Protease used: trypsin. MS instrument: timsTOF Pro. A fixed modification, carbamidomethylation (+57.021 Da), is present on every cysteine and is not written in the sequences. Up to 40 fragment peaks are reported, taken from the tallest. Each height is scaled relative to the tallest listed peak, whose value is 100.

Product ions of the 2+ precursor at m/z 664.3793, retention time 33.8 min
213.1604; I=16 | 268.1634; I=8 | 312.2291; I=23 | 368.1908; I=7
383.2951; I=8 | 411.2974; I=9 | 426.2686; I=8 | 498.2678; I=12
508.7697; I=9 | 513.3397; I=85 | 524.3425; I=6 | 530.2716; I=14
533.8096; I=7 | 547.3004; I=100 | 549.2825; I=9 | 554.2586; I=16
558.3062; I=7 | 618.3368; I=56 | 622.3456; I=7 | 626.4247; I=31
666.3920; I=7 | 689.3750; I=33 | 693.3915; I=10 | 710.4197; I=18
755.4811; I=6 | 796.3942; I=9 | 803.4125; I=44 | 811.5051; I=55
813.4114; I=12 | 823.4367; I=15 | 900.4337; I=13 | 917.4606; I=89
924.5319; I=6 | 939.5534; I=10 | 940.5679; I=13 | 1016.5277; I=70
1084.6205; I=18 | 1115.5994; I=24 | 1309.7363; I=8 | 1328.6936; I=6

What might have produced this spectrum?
{"VLVVNNAAPFQR": 0.99}

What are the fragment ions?
* 213.1604 = b_2
* 312.2291 = b_3
* 411.2974 = b_4
* 508.7697 = y_9++
* 530.2716 = y_4-NH3
* 547.3004 = y_4
* 558.3062 = y_10++
* 618.3368 = y_5
* 689.3750 = y_6
* 693.3915 = b_7-NH3
* 710.4197 = b_7
* 803.4125 = y_7
* 900.4337 = y_8-NH3
* 917.4606 = y_8
* 1016.5277 = y_9
* 1115.5994 = y_10
Probably co-isolated: ELGSQGQIPGLVK/2 at m/z 663.37, with y_5 513.3397, y_6 626.4247, y_8 811.5051, b_8 813.4114